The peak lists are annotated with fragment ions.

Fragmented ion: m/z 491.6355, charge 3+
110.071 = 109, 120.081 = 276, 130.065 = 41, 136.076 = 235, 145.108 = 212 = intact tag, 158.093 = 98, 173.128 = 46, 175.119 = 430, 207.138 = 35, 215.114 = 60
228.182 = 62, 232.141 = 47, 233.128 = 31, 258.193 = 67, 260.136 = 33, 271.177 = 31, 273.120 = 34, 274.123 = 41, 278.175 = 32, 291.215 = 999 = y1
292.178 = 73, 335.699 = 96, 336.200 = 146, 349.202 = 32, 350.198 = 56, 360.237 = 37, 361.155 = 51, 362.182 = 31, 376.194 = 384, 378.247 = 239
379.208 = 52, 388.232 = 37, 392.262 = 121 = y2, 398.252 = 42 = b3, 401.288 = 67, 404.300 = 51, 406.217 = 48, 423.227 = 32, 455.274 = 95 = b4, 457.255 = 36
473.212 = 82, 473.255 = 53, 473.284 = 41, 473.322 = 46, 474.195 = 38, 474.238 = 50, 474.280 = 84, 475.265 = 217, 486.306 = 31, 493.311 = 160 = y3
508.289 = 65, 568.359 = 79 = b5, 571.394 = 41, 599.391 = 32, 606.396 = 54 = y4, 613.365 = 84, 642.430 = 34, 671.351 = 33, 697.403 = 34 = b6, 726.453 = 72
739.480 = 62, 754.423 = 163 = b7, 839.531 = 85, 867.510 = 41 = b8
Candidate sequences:
- (itraq4)-GPVGLEGLLTTK(itraq4) (99%)
Modified residues: an iTRAQ 4-plex tag on the N-terminus and an iTRAQ 4-plex tag on K12
Explained intensity: 32%
From protein: Delta-1-pyrroline-5-carboxylate synthase (Aldh18a1, Q9Z110)
Location: 750-761
Species: Mus musculus
Observed mass: 1471.885 Da
Order not shown by the fragments: G1-V3

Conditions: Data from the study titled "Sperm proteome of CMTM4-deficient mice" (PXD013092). Sample from Mus musculus. The digestion used trypsin. Data acquired on Q Exactive.